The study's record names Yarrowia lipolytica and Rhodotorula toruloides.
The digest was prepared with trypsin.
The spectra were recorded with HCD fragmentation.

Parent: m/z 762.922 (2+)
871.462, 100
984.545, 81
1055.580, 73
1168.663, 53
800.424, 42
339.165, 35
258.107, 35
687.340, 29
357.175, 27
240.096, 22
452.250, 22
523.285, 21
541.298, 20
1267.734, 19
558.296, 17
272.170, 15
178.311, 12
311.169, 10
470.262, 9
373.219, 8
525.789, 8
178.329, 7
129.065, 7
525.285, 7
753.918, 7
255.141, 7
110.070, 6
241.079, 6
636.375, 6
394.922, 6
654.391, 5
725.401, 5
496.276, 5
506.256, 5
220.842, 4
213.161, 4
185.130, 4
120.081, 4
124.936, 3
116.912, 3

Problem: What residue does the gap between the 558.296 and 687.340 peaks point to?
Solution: Gap of 129.044 observed, consistent with residue mass 129.043 for glutamate (E).

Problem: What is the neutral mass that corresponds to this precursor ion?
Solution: 1523.829 Da, where the mass equals 2 times (m/z − 1.00728).

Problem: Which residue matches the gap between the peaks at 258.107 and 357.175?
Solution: The two peaks differ by 99.068; this matches valine (V), residue mass 99.068.

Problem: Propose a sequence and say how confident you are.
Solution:
- EQVLAIALEANTPR (confidence 99%)

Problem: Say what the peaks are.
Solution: 185.13 [internal LA], 213.16 [internal VL], 240.10 [b2-H2O], 241.08 [b2-NH3], 255.14 [y2-NH3], 258.11 [b2], 272.17 [y2], 339.17 [b3-H2O], 357.18 [b3], 373.22 [y3], 452.25 [b4-H2O], 470.26 [b4], 523.29 [b5-H2O], 541.30 [b5], 558.30 [y5], 636.38 [b6-H2O], 687.34 [y6], 753.92 [prec-H2O^2], 800.42 [y7], 871.46 [y8], 984.55 [y9], 1055.58 [y10], 1168.66 [y11], 1267.73 [y12]